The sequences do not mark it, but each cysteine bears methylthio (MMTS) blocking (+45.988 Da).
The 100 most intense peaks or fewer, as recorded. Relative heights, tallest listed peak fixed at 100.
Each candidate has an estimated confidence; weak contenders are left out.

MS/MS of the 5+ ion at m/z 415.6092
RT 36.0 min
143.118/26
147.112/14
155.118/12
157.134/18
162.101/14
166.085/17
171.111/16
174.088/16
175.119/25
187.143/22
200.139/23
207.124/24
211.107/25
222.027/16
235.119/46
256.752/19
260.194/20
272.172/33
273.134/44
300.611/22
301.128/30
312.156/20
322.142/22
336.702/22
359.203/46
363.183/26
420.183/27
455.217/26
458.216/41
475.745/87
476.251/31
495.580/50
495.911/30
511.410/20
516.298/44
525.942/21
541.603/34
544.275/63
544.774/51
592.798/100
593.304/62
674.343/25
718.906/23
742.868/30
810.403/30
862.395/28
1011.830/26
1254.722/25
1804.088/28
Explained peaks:
- y(1), 175.119
- a(2), 200.139
- internal-PH-CO, 207.124
- b(2)-NH3, 211.107
- internal-PH, 235.119
- y(2), 272.172
- internal-HY-CO, 273.134
- internal-HY, 301.128
- y(5)(2+), 336.702
- y(8)(3+), 363.183
- y(7)(2+), 475.745
- y(7)(2+)+i, 476.251
- y(11)(3+), 495.580
- y(11)(3+)+i, 495.911
- y(4), 516.298
- y(8)(2+), 544.275
- y(8)(2+)+i, 544.774
- y(9)(2+), 592.798
- y(9)(2+)+i, 593.304
- y(10)(2+), 674.343
- y(11)(2+), 742.868
Suggested sequence: NIQPHHYPHYDRPFPR
Estimated probability: 99%
Next best: none found
PTMs: none; Formula: C96H132N30O23; Calculated mass: 2073.0082 Da; Bond coverage: 9 of 15; Protein: Uncharacterized protein LOC103524647 isoform X1 (LOC103524647, A0A1S3DUM4); Protein positions: 120-135; Neutral mass: 2073.010 Da; Order not shown by the fragments: N1-H5, Y10-D11, P13-F14

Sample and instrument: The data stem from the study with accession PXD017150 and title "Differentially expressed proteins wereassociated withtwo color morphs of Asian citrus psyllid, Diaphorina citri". Sample organism: Diaphorina citri. The proteins were cleaved with trypsin. The peptides were measured on Q Exactive.